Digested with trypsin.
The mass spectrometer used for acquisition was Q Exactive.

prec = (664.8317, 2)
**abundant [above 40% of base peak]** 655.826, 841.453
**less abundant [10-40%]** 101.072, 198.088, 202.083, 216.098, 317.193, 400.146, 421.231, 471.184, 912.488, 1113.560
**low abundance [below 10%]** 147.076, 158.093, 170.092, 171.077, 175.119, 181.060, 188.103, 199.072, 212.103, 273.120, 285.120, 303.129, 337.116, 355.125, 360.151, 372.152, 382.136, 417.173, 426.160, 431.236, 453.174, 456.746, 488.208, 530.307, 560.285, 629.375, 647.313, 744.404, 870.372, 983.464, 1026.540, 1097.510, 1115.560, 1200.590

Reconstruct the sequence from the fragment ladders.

Precursor neutral mass is 1327.649 Da (m/z 664.8317, charge state 2+).

Starting from water plus a proton (19.018), the y series reads from the C-terminus:
y1 175.119: +156.101 = R
y3 317.193: +142.074 = possibly A + A
y4 431.236: +114.043 = N
y5 530.307: +99.071 = V
y6 629.375: +99.068 = V
y7 744.404: +115.029 = possibly D
y8 841.453: +97.049 = P
y9 912.488: +71.035 = A
y10 1026.540: +114.052 = N
y11 1113.560: +87.020 = S
y12 1200.590: +87.030 = S
Subtract the last y ion from the whole peptide (MH+): 128.07 = Q

Series: b; read from: N-terminus; start: a proton (1.007):
b2 216.098: +215.091 = a gap that fits N + T, or Q + S (order open)
b3 303.129: +87.031 = S
b4 417.173: +114.044 = N
b5 488.208: +71.035 = A

These steps get as far as QSSNAP[115.029 Da]VVN[142.074 Da]R, leaving the gaps open.

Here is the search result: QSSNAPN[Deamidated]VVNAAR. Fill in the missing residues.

115.029: N[Deamidated], 115.027 by calculation
142.074: AA, 142.074 by calculation
The peptide's calculated mass is 1327.648 Da.

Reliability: 0.99
Matched peaks:
101.072: a1
158.093: y1-17
175.119: y1
188.103: a2
198.088: b2-18
199.072: b2-17
202.083: int(SN)
216.098: b2
273.120: int(SNA)
285.120: b3-18
303.129: b3
317.193: y3
360.151: int(SSNA)
400.146: b4-17
417.173: b4
421.231: y8^2+
431.236: y4
456.746: y9^2+
471.184: b5-17
488.208: b5
530.307: y5
629.375: y6
655.826: prec-18^2+
744.404: y7
841.453: y8
912.488: y9
1026.540: y10
1113.560: y11
1200.590: y12